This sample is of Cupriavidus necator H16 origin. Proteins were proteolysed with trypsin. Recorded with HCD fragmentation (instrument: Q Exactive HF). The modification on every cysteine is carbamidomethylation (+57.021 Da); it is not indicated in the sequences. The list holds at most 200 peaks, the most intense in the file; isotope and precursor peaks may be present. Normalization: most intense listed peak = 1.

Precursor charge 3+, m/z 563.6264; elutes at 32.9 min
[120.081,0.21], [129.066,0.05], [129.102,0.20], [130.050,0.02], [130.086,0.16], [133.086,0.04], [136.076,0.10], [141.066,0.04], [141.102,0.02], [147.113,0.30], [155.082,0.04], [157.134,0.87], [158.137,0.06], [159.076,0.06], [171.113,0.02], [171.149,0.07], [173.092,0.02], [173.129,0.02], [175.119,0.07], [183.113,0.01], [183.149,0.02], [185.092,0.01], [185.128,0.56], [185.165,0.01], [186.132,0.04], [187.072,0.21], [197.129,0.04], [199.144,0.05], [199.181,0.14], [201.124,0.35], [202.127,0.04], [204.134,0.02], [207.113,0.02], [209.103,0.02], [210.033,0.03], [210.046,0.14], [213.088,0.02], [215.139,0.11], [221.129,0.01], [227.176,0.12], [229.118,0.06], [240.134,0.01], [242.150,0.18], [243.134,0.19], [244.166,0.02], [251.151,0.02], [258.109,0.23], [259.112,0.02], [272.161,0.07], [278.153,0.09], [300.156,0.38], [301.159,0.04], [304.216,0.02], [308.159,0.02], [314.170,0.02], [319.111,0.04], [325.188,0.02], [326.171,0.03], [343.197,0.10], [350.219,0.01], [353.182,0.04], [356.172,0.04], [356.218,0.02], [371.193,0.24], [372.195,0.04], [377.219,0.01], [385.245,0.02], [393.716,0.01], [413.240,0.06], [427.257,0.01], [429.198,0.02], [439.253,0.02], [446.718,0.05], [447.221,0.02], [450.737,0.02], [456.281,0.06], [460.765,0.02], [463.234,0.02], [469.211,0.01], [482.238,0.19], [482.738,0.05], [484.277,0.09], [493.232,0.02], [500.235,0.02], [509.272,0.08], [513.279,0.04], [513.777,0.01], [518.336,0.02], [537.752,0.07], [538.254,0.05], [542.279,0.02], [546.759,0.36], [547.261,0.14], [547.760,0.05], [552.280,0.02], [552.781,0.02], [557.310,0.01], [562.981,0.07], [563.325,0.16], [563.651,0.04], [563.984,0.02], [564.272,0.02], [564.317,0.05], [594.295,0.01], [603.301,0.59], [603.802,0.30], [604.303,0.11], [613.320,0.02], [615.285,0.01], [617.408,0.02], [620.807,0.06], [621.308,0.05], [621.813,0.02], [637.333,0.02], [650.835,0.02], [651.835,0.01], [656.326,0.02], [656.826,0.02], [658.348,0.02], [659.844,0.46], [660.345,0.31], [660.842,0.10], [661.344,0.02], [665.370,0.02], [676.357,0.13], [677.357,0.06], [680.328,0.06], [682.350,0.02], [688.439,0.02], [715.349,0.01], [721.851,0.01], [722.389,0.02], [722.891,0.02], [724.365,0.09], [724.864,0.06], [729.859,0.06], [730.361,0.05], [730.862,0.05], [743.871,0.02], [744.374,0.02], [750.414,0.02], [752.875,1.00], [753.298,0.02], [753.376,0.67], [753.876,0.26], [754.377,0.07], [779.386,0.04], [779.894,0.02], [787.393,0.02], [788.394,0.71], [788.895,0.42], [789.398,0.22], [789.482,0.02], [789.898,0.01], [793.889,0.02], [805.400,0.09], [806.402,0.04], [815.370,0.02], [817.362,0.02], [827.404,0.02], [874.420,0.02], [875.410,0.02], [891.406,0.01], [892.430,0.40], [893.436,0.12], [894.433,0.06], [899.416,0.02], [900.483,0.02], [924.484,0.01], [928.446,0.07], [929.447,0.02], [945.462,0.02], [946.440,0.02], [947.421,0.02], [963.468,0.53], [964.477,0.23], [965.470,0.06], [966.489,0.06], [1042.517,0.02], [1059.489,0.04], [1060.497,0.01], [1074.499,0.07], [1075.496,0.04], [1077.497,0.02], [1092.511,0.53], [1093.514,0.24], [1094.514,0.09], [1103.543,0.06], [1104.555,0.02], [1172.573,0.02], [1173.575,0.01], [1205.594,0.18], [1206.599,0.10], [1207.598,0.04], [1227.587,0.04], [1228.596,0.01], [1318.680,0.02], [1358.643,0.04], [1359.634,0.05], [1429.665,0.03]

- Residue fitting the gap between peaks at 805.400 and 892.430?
  The step is 87.030; serine (S) has residue mass 87.032 and matches it.

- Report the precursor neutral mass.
  1687.857 Da. Working: subtract the proton mass 1.00728 from the m/z, then multiply by 3.

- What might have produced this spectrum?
  1) LAGELLEASEGRGGAMK - 0.99

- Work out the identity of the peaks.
  147.113 y1 +K, 278.153 y2 +M, 463.234 y5 +GGA, 676.357 y7 +GR, 805.400 y8 +E, 892.430 y9 +S, 446.718 y9^2+, 963.468 y10 +A, 482.238 y10^2+, 1092.511 y11 +E, 546.759 y11^2+, 1205.594 y12 +L, 603.301 y12^2+, 1318.680 y13 +L, 659.844 y13^2+, 724.365 y14^2+ +E, 752.875 y15^2+ +G, 788.394 y16^2+ +A, 185.128 b2 +LA, 242.150 b3 +G, 371.193 b4 +E, 484.277 b5 +L, 129.102 y1-H2O, 130.086 y1-NH3, 787.393 y8-H2O, 874.420 y9-H2O, 875.410 y9-NH3, 945.462 y10-H2O, 946.440 y10-NH3, 1074.499 y11-H2O, 537.752 y11-H2O^2+, 594.295 y12-H2O^2+, 650.835 y13-H2O^2+, 743.871 y15-H2O^2+, 779.386 y16-H2O^2+, 353.182 b4-H2O, 157.134 a2, 343.197 a4, 456.281 a5, 129.066 int AG, 141.066 int AS-H2O, 159.076 int AS, 187.072 int GE, 199.181 int LL-CO, 215.139 int EL-CO, 227.176 int LL, 243.134 int EL, 258.109 int AGE, 300.156 int GEL, 314.170 int LEA, 356.218 int ELL, 413.240 int GELL, 427.257 int LLEA, 158.137 a2 isotope, 186.132 b2 isotope, 259.112 int AGE isotope, 301.159 int GEL isotope, 372.195 b4 isotope, 482.738 y10^2+ isotope, 538.254 y11-H2O^2+ isotope, 547.261 y11^2+ isotope, 547.760 y11^2+ 2nd isotope, 603.802 y12^2+ isotope, 604.303 y12^2+ 2nd isotope, 660.345 y13^2+ isotope, 660.842 y13^2+ 2nd isotope, 661.344 y13^2+ 3rd isotope, 677.357 y7 isotope, 724.864 y14^2+ isotope, 744.374 y15-H2O^2+ isotope, 753.376 y15^2+ isotope, 753.876 y15^2+ 2nd isotope, 754.377 y15^2+ 3rd isotope, 779.894 y16-H2O^2+ isotope, 788.895 y16^2+ isotope, 789.398 y16^2+ 2nd isotope, 789.898 y16^2+ 3rd isotope, 806.402 y8 isotope, 893.436 y9 isotope, 894.433 y9 2nd isotope, 964.477 y10 isotope, 1075.496 y11-H2O isotope, 1093.514 y11 isotope, 1094.514 y11 2nd isotope, 1206.599 y12 isotope, 1207.598 y12 2nd isotope
Likely also present: DLFAHHSEIQGTGFK [z=3] - 229.118 b2, 447.221 b4, 509.272 y5, 637.333 y6, 750.414 y7, 966.489 y9, 1103.543 y10